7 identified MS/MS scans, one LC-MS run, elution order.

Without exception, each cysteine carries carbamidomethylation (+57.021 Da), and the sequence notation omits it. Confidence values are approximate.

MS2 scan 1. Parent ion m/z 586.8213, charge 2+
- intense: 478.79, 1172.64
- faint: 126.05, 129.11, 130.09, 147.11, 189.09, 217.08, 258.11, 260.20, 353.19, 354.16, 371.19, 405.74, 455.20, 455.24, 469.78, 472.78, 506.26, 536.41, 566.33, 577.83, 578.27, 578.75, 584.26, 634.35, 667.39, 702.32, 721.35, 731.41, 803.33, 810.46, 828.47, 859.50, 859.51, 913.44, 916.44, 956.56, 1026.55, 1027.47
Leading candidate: TDPPKKDMIK (prob. 0.99)
Molecular formula: C51H89N13O16S; Calculated monoisotopic mass: 1171.6271 Da; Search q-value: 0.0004
Peak annotations: y1+ at 147.11, y2+ at 260.20, y4+ at 506.26, y5+ at 634.35, y7+ at 859.51, y8+ at 956.56, y8++ at 478.79, b2+ at 217.08, b6+ at 667.39, b8+ at 913.44, b9+ at 1026.55, y1-NH3+ at 130.09, y8-H2O++ at 469.78, a2+ at 189.09, precursor+ at 1172.64, PPKKD internal at 566.33

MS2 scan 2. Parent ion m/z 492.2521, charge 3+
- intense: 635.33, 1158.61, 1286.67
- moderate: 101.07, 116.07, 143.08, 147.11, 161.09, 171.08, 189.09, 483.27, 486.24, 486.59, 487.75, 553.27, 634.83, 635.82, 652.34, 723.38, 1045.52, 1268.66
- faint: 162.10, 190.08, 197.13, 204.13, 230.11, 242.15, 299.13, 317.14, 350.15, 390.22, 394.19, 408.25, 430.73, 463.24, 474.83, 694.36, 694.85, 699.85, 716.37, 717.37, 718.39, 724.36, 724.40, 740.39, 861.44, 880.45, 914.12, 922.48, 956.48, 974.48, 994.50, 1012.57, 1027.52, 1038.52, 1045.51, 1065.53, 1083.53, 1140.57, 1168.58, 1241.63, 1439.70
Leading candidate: STQLANHAVYWGK (prob. 0.99)
Molecular formula: C67H99N19O19; Calculated monoisotopic mass: 1473.7365 Da; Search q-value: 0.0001
Peak annotations: y1+ at 147.11, y2+ at 204.13, y3+ at 390.22, y4+ at 553.27, y5+ at 652.34, y6+ at 723.38, y7++ at 430.73, y8+ at 974.48, y8++ at 487.75, y9+ at 1045.52, y10+ at 1158.61, y11+ at 1286.67, y12++ at 694.36, y12+++ at 463.24, b2+ at 189.09, b9+ at 922.48, y5-NH3+ at 635.33, b2-H2O+ at 171.08, b3-H2O+ at 299.13, a2+ at 161.09, precursor-H2O+++ at 486.24, precursor-NH3+++ at 486.59, TQ internal at 230.11, QL internal at 242.15, imm(Q) at 101.07

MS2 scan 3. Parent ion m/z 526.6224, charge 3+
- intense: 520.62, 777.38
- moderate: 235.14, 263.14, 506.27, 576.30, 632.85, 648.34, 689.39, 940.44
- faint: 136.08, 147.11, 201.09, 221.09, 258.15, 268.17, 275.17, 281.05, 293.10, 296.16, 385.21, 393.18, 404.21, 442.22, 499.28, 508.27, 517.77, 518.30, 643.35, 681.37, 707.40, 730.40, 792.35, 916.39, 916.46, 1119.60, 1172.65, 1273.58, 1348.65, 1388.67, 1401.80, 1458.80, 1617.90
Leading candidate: EAILDLNKYKDQK (prob. 0.99)
Molecular formula: C70H116N18O23; Calculated monoisotopic mass: 1576.8461 Da; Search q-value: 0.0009
Peak annotations: y1+ at 147.11, y2+ at 275.17, y4+ at 518.30, y9++ at 576.30, y10++ at 632.85, y11++ at 689.39, b2+ at 201.09, y2-NH3+ at 258.15, b3-H2O+ at 296.16, b11-H2O++ at 643.35, precursor-H2O+++ at 520.62, imm(Y) at 136.08

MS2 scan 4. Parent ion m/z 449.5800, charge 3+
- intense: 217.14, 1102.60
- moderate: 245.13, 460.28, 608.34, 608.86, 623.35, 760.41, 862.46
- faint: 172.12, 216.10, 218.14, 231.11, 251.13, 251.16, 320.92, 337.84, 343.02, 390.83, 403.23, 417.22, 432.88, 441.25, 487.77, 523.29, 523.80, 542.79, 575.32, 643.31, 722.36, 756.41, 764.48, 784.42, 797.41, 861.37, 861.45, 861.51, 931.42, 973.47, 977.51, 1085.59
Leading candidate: MIGALTHYITAR (prob. 0.99)
Molecular formula: C60H99N17O16S; Calculated monoisotopic mass: 1345.7176 Da; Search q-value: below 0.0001
Peak annotations: y4+ at 460.28, y5+ at 623.35, y6+ at 760.41, y7+ at 861.45, y8++ at 487.77, y9++ at 523.29, y10+ at 1102.60, y11++ at 608.34, b2+ at 245.13, y10-NH3+ at 1085.59, y10-H2O++ at 542.79, a2+ at 217.14

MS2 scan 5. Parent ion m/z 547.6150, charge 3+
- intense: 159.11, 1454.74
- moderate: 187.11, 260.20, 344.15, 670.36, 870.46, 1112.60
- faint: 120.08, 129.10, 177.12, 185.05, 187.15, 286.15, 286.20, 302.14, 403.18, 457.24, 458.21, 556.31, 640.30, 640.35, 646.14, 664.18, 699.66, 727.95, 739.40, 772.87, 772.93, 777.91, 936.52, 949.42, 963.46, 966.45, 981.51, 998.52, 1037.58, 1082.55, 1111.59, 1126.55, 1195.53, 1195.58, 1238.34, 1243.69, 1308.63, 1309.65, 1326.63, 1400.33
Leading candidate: SVDEVIQMLHNDLK (prob. 0.99)
Molecular formula: C70H117N19O24S; Calculated monoisotopic mass: 1639.8240 Da; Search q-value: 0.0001
Peak annotations: y2+ at 260.20, y6+ at 739.40, y7+ at 870.46, y8+ at 998.52, y9+ at 1111.59, y9++ at 556.31, y11++ at 670.36, y12+ at 1454.74, b2+ at 187.11, b3+ at 302.14, y1-H2O+ at 129.10, a2+ at 159.11, VDE internal at 344.15

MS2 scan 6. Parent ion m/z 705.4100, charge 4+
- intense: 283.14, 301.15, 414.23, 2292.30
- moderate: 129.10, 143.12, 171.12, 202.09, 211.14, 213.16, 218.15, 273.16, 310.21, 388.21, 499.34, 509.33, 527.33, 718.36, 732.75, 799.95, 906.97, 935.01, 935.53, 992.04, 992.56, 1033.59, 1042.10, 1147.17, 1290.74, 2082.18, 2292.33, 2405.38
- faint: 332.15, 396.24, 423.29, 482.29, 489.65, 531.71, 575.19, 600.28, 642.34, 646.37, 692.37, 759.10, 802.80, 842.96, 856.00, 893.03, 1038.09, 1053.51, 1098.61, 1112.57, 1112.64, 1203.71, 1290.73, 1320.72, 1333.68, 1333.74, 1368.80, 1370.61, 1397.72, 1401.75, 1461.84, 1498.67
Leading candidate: NSVILPLVNGTIRPIDNPLGLKFEAK (prob. 0.90)
Molecular formula: C129H216N34O36; Calculated monoisotopic mass: 2817.6116 Da; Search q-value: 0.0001
Peak annotations: y2+ at 218.15, y15++ at 856.00, y18++ at 992.04, y19+ at 2082.18, y21+ at 2292.30, y22+ at 2405.38, b2+ at 202.09, b3+ at 301.15, b4+ at 414.23, b5+ at 527.33, y10-H2O+ at 1098.61, b3-H2O+ at 283.14, b12-H2O+ at 1203.71, b20-H2O++ at 1033.59, a3+ at 273.16, LP internal at 211.14, VI internal at 213.16, PLV internal at 310.21, VILP internal at 423.29

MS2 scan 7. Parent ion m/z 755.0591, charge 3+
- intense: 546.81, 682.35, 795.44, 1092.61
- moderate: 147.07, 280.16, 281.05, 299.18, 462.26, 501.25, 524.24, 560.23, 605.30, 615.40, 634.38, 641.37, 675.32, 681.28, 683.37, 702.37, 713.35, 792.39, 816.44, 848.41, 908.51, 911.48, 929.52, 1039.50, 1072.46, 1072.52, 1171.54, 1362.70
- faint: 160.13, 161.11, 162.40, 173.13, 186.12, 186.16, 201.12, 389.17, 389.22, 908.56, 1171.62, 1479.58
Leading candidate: LCNLIDDLDVPSIIGYVTSR (prob. 0.90)
Molecular formula: C99H163N25O33S; Calculated monoisotopic mass: 2262.1566 Da; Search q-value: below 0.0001
Peak annotations: y4+ at 462.26, y6+ at 682.35, y7+ at 795.44, y8+ at 908.51, y10+ at 1092.61, y10++ at 546.81, b4+ at 501.25, b9+ at 1072.52, b10+ at 1171.54, y7-H2O++ at 389.22, y17-H2O++ at 929.52

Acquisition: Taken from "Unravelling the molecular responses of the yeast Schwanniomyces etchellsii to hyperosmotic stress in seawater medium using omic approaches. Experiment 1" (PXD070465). Experimental condition: organism: Schwanniomyces etchellsii; strain: CECT 11406; material: yeast cells. Proteins were proteolysed with trypsin. The instrument used was TripleTOF 6600+.